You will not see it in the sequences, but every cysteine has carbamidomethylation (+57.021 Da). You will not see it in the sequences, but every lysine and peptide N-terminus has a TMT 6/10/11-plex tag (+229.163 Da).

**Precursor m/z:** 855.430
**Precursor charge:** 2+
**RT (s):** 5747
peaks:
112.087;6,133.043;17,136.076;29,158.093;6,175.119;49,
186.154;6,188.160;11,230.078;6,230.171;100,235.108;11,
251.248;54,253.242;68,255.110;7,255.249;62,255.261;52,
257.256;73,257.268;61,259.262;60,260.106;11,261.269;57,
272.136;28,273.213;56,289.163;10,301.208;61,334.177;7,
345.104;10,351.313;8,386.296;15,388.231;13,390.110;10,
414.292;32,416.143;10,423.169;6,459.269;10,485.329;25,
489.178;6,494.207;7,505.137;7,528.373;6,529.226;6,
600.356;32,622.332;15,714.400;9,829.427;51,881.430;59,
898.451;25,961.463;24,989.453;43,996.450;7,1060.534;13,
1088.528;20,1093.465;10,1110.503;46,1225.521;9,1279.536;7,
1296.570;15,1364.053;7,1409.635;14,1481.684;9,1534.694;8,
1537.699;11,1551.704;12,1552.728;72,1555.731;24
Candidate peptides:
* ALADNDCVYAVNR (secure)
Formula: C69[13C]4H117N20[15N]O24S; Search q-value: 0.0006
Peak identities:
| m/z | ion |
|---|---|
| 112.09 | immonium R-NH3 |
| 133.04 | immonium C(cam) |
| 136.08 | immonium Y |
| 158.09 | y1-NH3 |
| 175.12 | y1 |
| 230.08 | DN internal |
| 230.17 | intact tag |
| 235.11 | YA internal |
| 260.11 | CV internal |
| 272.14 | y2-NH3 |
| 273.21 | a1 |
| 289.16 | y2 |
| 301.21 | b1 |
| 334.18 | VYA internal |
| 345.10 | DND internal |
| 386.30 | a2 |
| 388.23 | y3 |
| 390.11 | NDC internal |
| 414.29 | b2 |
| 416.14 | ADND internal |
| 423.17 | CVY internal |
| 459.27 | y4 |
| 485.33 | b3 |
| 489.18 | NDCV internal |
| 494.21 | CVYA internal |
| 505.14 | DNDC internal |
| 600.36 | b4 |
| 622.33 | y5 |
| 714.40 | b5 |
| 829.43 | b6 |
| 881.43 | y7 |
| 961.46 | a7 |
| 989.45 | b7 |
| 996.45 | y8 |
| 1060.53 | a8 |
| 1088.53 | b8 |
| 1093.47 | y9-NH3 |
| 1110.50 | y9 |
| 1225.52 | y10 |
| 1279.54 | y11-NH3 |
| 1296.57 | y11 |

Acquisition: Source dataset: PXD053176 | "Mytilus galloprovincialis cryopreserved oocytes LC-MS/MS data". The specimen is from Mytilus galloprovincialis. Sample details: material: oocytes; multiplexed conditions: seawater control, DMSO 1.5 M, ethylene glycol 1.5 M, each cryoprotectant with flash freezing or monitored slow freezing; fraction: 2. The proteins were cleaved with trypsin. Acquisition instrument: LTQ Orbitrap Elite.